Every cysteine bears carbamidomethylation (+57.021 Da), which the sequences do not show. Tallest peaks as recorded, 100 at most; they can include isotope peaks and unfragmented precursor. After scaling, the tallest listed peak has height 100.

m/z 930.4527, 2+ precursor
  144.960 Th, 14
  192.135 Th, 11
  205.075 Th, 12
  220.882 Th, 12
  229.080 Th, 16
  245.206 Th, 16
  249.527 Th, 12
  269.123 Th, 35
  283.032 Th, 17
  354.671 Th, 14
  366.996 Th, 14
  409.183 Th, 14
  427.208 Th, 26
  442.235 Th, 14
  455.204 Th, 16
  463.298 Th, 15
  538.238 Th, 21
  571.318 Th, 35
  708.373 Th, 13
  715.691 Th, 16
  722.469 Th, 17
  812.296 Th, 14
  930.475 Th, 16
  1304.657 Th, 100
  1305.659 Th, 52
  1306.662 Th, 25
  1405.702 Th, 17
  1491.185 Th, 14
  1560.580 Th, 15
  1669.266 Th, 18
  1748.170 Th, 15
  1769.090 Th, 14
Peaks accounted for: 1405.702 y12, 269.123 b3, 455.204 b4, 427.208 a4
Plausible peptides:
1) NGPWITNPANMADFRR (60%)
Neutral mass: 1858.891 Da

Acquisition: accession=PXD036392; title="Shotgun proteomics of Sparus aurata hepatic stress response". Organism(s): Sparus aurata. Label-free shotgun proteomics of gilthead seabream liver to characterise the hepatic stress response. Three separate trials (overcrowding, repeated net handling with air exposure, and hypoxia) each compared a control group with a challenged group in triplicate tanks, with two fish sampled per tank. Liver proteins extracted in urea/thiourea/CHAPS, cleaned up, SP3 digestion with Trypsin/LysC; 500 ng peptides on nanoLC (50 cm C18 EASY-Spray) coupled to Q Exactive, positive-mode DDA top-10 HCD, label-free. Sample conditions: material: liver; trial: net handling; time: 45 days. Proteins were cut into peptides with trypsin. MS/MS acquired on Q Exactive.